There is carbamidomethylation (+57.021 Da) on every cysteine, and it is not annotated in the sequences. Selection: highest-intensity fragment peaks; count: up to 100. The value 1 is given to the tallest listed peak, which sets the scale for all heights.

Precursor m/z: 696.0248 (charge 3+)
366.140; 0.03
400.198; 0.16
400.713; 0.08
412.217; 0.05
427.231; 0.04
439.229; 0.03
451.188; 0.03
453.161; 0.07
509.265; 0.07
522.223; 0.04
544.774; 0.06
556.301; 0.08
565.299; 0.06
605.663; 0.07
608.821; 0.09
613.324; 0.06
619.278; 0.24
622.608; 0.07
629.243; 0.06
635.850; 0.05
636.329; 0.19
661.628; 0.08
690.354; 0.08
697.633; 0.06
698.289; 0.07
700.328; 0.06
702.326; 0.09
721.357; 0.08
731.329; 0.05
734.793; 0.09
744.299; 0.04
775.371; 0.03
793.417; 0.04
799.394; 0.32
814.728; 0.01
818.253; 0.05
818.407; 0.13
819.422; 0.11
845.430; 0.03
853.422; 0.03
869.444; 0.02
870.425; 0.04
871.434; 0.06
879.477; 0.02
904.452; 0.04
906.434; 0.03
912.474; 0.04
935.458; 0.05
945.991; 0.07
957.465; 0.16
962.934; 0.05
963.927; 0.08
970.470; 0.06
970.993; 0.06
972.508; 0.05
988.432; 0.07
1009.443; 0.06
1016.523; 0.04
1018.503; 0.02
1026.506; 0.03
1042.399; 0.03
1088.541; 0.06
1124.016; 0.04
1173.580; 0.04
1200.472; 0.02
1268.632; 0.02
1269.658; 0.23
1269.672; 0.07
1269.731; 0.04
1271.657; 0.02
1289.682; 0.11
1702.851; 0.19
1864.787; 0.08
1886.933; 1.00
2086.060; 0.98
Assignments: 702.326 y7; 799.394 y8 +P; 400.198 y8^2; 870.425 y9 +A; 957.465 y10 +S; 1268.632 y13 +PTI; 1702.851 y17; 1886.933 y19 +PS; 818.407 b8; 1016.523 b10 +PT; 565.299 b11^2 +I; 608.821 b12^2 +S; 906.434 b19^2; 970.470 b20^2 +Q; 412.217 y4-NH3; 935.458 y19-NH3^2; 400.713 b8-H2O^2; 556.301 b11-H2O^2; 1269.658 b13-H2O; 690.354 parent-NH3^3; 451.188 internal SPEH; 619.278 internal PSPEHA
Candidate peptides:
1. AKPSPEHAPTISAPDASGPQK | probable, 90%
Theoretical neutral mass: 2085.0491 Da
Matched intensity: 46%
Bonds covered: 10 of 20
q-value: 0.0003
Species: Mus musculus
Observed mass: 2085.053 Da

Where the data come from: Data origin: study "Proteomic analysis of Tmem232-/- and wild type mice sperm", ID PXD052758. The sample was taken from Mus musculus. Sample conditions: material: sperm from caudal epididymis; time: 8 weeks old; multiplexed genotypes: Tmem232 knockout and wild type. Cleavage enzyme: trypsin. Instrument = timsTOF Pro. Peaks come from MaxQuant's processed lists, in which most multiply charged fragments are given as 1+.